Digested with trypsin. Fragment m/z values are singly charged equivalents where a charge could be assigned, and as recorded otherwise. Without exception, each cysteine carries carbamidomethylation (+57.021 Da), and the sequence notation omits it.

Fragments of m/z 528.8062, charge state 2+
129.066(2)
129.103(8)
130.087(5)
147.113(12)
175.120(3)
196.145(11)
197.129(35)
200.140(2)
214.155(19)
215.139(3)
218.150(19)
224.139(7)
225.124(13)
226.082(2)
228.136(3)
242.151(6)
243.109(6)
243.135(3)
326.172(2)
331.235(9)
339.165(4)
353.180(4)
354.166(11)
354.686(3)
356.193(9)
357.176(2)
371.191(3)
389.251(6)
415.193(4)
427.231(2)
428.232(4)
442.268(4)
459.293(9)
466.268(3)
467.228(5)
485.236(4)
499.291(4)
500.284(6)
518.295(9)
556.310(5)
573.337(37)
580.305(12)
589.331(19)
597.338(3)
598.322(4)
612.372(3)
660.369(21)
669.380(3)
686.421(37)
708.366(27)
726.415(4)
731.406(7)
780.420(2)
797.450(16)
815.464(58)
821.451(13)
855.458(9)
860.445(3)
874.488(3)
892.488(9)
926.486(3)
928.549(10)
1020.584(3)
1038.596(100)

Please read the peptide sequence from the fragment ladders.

The precursor appears at m/z 528.8062 with charge 2+; its neutral mass is 1055.598 Da.

From the C-terminus, the y series, with water plus one proton (19.018) as its origin:
y1 147.113: +128.095 = K
y2 218.150: +71.037 = A
y3 331.235: +113.085 = L/I
y4 459.293: +128.058 = Q
y5 573.337: +114.044 = N
y6 686.421: +113.084 = L/I
y7 815.464: +129.043 = E
y8 928.549: +113.085 = L/I
From the last y ion to the whole peptide (MH+): 128.06 = Q

The b series is read from the N-terminus and starts from a proton (1.007):
b2 242.151: +241.144 = possibly L/I + Q
b3 371.191: +129.040 = E
b5 598.322: +227.131 = possibly A + R, or L/I + N, or Q + V

QLELNQLAK is the matched peptide, and its calculated mass is 1055.598 Da. The mass differences alone cannot distinguish L from I.

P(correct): 99%
Labelled peaks: 147.113 = y1, 218.150 = y2, 331.235 = y3, 459.293 = y4, 573.337 = y5, 686.421 = y6, 815.464 = y7, 928.549 = y8, 242.151 = b2, 371.191 = b3, 598.322 = b5, 129.103 = y1-H2O, 130.087 = y1-NH3, 200.140 = y2-H2O, 442.268 = y4-NH3, 556.310 = y5-NH3, 797.450 = y7-H2O, 224.139 = b2-H2O, 225.124 = b2-NH3, 353.180 = b3-H2O, 354.166 = b3-NH3, 466.268 = b4-H2O, 580.305 = b5-H2O, 708.366 = b6-H2O, 821.451 = b7-H2O, 892.488 = b8-H2O, 214.155 = a2, 215.139 = internal LE-CO, 228.136 = internal LN, 243.109 = internal NQ, 243.135 = internal LE, 339.165 = internal ELN-H2O, 356.193 = internal LNQ, 357.176 = internal ELN, 427.231 = internal NQLA, 485.236 = internal ELNQ